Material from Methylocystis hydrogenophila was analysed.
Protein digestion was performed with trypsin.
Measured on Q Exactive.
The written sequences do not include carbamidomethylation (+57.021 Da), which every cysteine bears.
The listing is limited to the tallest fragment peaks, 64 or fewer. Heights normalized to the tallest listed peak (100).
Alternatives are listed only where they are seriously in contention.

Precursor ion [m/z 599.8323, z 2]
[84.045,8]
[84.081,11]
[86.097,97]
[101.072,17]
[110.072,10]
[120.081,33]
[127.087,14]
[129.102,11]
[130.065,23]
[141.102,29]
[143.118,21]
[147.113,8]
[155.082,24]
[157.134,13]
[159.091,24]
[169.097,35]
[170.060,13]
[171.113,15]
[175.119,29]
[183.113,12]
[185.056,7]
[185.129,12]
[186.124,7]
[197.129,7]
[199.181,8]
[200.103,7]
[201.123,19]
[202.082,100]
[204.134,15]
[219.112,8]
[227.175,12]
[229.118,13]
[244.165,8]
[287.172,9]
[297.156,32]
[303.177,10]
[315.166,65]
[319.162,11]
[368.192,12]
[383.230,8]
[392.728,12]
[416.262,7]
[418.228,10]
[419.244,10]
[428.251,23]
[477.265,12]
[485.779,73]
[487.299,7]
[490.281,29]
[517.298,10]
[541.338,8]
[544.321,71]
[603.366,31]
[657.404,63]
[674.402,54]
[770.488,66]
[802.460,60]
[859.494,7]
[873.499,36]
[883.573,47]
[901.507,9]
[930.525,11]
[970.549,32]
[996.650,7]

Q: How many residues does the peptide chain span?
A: Its length is 11 residues.

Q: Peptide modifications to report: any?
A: No.

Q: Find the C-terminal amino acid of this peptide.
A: Arginine, symbol R.

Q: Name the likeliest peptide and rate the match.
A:
1) LDPAQALAMIR 99%

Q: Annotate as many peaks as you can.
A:
86.097  imm L/I
485.779  y9^2
802.460  y7
674.402  y6
873.499  y8
970.549  y9
297.156  internal-PAQ
603.366  y5
175.119  y1
490.281  y4
201.123  a2
101.072  imm Q
229.118  b2
368.192  internal-PAQA
477.265  y9-17^2
419.244  y3
84.045  imm Q-17